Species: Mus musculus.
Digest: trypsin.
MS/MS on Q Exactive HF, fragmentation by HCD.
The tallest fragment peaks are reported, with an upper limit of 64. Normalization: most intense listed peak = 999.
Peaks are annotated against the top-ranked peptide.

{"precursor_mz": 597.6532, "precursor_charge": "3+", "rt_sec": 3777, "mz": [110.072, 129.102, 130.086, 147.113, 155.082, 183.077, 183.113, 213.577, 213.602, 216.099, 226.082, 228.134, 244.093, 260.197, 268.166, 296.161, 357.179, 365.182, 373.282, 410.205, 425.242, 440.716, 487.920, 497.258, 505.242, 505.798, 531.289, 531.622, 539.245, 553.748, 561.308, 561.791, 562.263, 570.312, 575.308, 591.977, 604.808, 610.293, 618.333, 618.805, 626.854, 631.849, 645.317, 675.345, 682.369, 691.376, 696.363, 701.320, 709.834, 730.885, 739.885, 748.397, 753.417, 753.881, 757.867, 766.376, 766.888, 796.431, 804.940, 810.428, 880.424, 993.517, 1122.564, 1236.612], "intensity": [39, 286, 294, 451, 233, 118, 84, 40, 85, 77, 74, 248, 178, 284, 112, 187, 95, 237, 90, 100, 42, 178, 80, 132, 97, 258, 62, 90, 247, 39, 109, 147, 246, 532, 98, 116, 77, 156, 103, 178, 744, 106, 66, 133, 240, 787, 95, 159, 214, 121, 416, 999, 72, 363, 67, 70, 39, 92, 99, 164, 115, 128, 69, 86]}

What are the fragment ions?
147.113 = y1 +K | 260.197 = y2 +I | 373.282 = y3 +I | 753.417 = y6 +HNE | 505.798 = y8(2+) +TR | 570.312 = y9(2+) +E | 626.854 = y10(2+) +I | 691.376 = y11(2+) +E | 748.397 = y12(2+) +N | 804.940 = y13(2+) +L | 183.077 = b2 +(pyro)-QA | 296.161 = b3 +L | 410.205 = b4 +N | 539.245 = b5 +E | 645.317 = b11(2+) | 709.834 = b12(2+) +E | 766.376 = b13(2+) +I | 129.102 = y1-H2O | 130.086 = y1-NH3 | 561.308 = y9-H2O(2+) | 618.333 = y10-NH3(2+) | 682.369 = y11-H2O(2+) | 739.885 = y12-NH3(2+) | 796.431 = y13-NH3(2+) | 701.320 = b12-NH3(2+) | 757.867 = b13-NH3(2+) | 155.082 = a2 | 268.166 = a3 | 591.977 = parent-NH3(3+) | 216.099 = int NE-CO | 226.082 = int NE-H2O | 228.134 = int LN | 244.093 = int NE | 357.179 = int LNE | 110.072 = imm. H

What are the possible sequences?
(pyro)-QALNEIETRHNEIIK
ID confidence: 0.99
Next best: nothing close